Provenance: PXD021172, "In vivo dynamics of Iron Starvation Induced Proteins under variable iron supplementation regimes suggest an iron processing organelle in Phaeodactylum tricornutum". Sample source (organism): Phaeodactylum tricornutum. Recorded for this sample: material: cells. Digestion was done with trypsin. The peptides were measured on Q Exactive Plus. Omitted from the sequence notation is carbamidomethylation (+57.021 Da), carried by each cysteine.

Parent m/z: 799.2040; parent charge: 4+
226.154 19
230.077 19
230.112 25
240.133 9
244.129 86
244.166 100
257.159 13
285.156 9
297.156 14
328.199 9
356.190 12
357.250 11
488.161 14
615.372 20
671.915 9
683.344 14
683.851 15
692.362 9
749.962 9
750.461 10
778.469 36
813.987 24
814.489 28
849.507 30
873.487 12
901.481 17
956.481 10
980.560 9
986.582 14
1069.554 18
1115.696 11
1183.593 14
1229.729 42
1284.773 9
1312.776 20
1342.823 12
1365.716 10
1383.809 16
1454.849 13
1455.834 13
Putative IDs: none found
Precursor neutral mass: 3192.787 Da